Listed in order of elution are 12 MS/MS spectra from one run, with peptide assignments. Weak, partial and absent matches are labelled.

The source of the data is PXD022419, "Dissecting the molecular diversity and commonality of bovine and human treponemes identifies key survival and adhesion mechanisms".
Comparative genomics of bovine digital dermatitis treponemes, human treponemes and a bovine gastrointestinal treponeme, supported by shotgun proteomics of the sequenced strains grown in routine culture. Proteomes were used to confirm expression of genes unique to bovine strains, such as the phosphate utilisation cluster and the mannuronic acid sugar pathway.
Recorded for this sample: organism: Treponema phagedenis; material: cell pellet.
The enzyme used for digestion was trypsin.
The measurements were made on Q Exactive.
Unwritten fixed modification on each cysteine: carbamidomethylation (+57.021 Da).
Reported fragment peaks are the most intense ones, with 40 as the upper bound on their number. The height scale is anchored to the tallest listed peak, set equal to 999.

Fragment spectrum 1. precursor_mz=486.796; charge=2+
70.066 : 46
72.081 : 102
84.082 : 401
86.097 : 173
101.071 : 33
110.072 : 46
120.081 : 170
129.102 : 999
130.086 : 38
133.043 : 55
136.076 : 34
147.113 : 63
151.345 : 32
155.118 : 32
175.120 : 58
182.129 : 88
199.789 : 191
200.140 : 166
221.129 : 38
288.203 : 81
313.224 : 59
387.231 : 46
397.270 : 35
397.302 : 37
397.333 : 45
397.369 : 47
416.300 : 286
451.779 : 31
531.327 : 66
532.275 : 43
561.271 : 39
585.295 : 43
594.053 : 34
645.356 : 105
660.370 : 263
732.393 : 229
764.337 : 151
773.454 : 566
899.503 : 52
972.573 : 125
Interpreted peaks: 129.102 -> y1-H2O | 773.454 -> y6 | 84.082 -> imm(K-NH3) | 416.300 -> y3 | 660.370 -> y5 | 86.097 -> imm(L/I) | 200.140 -> b2 | 182.129 -> b2-H2O | 531.327 -> y4 | 147.113 -> y1 | 313.224 -> b3 | 387.231 -> y6(2+) | 130.086 -> y1-NH3
Suggested sequence: AKIEDLRK (0.90)
Elemental formula: C42H77N13O13
Explained intensity: 62%
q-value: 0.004

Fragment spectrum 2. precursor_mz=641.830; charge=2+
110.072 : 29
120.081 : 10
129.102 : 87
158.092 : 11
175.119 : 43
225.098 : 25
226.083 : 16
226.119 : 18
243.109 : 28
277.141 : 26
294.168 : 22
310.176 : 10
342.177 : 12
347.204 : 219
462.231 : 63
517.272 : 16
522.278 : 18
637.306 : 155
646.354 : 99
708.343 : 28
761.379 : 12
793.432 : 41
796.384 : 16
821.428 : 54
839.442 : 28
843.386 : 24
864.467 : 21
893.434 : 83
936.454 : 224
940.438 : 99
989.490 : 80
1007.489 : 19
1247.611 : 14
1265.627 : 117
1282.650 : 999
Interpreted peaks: 1282.650 -> precursor | 936.454 -> b9 | 347.204 -> y3 | 462.231 -> y4 | 821.428 -> b8 | 175.119 -> y1 | 793.432 -> a8 | 708.343 -> b7 | 158.092 -> y1-NH3 | 120.081 -> imm(F)
Suggested sequence: IFGTGTMLDTAR (0.30)

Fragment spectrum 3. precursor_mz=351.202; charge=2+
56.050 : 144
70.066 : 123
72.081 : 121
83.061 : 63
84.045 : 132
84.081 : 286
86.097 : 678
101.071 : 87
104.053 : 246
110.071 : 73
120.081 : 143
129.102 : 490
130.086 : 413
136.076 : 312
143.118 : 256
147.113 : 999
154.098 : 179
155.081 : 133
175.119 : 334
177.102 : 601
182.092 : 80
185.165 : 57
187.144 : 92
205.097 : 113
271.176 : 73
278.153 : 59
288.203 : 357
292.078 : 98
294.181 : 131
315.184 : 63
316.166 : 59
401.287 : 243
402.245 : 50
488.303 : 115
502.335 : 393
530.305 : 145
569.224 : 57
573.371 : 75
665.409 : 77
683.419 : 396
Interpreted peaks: none made
Suggested sequence: no peptide assigned

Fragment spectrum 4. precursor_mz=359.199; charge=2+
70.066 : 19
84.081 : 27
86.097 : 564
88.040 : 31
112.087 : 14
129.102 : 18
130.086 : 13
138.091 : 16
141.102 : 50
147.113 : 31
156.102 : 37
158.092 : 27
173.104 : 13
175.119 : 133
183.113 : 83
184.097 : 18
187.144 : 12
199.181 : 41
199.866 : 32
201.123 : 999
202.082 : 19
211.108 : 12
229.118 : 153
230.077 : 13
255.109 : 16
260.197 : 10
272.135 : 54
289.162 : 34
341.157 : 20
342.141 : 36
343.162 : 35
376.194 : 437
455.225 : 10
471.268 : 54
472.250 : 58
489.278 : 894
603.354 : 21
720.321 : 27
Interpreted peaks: none made
Suggested sequence: no peptide assigned

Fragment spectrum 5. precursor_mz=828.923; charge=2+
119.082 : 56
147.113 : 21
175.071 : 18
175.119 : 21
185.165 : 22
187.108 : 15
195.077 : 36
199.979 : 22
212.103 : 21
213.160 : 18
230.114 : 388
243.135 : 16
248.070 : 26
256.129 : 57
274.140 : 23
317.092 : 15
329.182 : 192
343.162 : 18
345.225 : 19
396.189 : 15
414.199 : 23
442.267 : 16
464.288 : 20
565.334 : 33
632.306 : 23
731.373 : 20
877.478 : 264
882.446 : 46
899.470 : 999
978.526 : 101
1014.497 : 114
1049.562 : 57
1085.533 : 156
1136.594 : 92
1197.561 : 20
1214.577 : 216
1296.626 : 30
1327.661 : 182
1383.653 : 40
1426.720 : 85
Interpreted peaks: none made
Suggested sequence: unidentified
Seems to contain ions of: TQVIEADPNNQTGLR (2+), giving 175.119 -> y1 | 230.114 -> b2 | 329.182 -> b3 | 345.225 -> y3 | 442.267 -> b4 | 899.470 -> y8 | 1014.497 -> y9 | 1085.533 -> y10 | 1214.577 -> y11 | 1327.661 -> y12 | 1426.720 -> y13

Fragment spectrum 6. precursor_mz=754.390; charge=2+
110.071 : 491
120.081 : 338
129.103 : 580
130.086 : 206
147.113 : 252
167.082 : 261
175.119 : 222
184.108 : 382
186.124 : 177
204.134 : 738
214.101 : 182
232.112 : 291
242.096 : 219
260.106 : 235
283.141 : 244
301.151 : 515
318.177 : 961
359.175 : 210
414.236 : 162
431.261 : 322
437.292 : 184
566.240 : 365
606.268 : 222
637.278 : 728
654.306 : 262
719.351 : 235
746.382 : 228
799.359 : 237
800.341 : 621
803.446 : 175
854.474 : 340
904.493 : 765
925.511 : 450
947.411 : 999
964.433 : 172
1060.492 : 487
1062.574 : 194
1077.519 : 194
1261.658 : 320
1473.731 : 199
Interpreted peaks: 947.411 -> b8-NH3 | 318.177 -> y3 | 204.134 -> y2 | 637.278 -> b6-NH3 | 800.341 -> b7-NH3 | 129.103 -> y1-H2O | 301.151 -> y3-NH3 | 110.071 -> imm(H) | 1060.492 -> b9-NH3 | 925.511 -> y8 | 566.240 -> b5-NH3 | 854.474 -> y7 | 120.081 -> imm(F) | 431.261 -> y4 | 232.112 -> a2 | 654.306 -> b6 | 147.113 -> y1 | 799.359 -> b7-H2O | 260.106 -> b2 | 242.096 -> b2-H2O | 359.175 -> b3 | 130.086 -> y1-NH3 | 1062.574 -> y9 | 1077.519 -> b9 | 186.124 -> y2-H2O | 964.433 -> b8 | 414.236 -> y4-NH3
Suggested sequence: QMVSHAYFLINGK (0.90)
Elemental formula: C69H106N18O18S
Explained intensity: 75%

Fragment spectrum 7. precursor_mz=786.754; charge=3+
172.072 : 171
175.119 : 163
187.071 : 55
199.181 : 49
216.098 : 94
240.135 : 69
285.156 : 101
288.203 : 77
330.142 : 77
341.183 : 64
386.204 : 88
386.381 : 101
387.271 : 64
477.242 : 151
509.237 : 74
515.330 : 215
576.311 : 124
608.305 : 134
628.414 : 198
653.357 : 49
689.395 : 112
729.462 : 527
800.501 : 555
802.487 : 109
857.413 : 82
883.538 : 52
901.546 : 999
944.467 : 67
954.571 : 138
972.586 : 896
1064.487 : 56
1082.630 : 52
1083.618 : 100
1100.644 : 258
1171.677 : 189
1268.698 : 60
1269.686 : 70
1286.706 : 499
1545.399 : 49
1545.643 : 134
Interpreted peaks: 901.546 -> y8 | 972.586 -> y9 | 800.501 -> y7 | 729.462 -> y6 | 1286.706 -> y12 | 1100.644 -> y10 | 515.330 -> y4 | 628.414 -> y5 | 1171.677 -> y11 | 172.072 -> b2 | 175.119 -> y1 | 954.571 -> y9-H2O | 285.156 -> b3 | 1083.618 -> y10-NH3 | 216.098 -> SQ internal | 386.204 -> b4 | 288.203 -> y2 | 330.142 -> SQN internal | 1269.686 -> y12-NH3 | 387.271 -> y3 | 1268.698 -> y12-H2O | 187.071 -> DA internal | 1082.630 -> y10-H2O | 883.538 -> y8-H2O
Suggested sequence: GNLTGTVSQNVDAQATATLQVLR via the M+1 peak (0.90)
Elemental formula: C98H169N31O36
Explained intensity: 80%

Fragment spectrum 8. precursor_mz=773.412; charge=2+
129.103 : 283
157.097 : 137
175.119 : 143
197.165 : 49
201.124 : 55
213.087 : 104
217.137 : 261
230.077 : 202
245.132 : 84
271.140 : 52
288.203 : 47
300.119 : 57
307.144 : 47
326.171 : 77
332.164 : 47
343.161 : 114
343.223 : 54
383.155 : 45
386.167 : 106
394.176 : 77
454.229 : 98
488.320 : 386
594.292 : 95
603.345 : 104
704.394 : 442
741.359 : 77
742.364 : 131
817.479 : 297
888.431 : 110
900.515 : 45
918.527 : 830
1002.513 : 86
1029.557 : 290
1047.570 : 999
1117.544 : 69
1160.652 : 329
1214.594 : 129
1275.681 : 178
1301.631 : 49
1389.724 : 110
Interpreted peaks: 918.527 -> y8 | 1160.652 -> y10 | 129.103 -> y1-H2O | 1275.681 -> y11 | 386.167 -> b4 | 271.140 -> b3 | 332.164 -> AM[Oxidation]I internal
Suggested sequence: AQADNKRINGAM[Oxidation]IK (0.40)

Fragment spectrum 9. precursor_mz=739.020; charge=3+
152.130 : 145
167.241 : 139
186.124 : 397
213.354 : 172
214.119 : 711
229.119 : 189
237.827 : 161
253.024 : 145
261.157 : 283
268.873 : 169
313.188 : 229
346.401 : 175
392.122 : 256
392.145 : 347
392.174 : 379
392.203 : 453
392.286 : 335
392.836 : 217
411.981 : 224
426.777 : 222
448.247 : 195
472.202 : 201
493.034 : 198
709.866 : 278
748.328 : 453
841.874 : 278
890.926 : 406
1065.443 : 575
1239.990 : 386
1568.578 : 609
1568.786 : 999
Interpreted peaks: none made
Suggested sequence: unassigned

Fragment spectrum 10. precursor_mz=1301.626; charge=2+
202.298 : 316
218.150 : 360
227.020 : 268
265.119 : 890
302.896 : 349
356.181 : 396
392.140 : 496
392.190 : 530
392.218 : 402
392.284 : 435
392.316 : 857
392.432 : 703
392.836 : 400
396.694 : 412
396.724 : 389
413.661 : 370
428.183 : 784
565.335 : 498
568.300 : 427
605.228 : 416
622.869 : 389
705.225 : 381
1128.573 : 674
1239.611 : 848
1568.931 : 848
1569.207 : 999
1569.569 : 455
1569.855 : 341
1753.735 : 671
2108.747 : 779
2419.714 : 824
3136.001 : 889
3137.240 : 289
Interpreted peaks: none made
Suggested sequence: unknown

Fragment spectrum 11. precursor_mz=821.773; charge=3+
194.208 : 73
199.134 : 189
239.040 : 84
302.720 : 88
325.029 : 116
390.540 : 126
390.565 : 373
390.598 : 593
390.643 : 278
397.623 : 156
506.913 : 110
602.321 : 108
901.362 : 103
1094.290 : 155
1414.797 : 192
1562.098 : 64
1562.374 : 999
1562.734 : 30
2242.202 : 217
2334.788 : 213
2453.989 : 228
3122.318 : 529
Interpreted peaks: none made
Suggested sequence: unassigned

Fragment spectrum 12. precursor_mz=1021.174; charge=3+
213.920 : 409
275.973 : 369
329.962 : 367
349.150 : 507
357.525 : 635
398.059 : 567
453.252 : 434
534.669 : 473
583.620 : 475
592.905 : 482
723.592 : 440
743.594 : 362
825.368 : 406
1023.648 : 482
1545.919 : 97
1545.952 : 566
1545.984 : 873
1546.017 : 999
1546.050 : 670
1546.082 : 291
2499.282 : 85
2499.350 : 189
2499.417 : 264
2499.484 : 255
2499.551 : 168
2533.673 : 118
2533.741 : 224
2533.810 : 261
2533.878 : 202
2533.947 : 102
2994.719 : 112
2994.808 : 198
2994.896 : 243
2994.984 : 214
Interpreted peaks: none made
Suggested sequence: no reliable match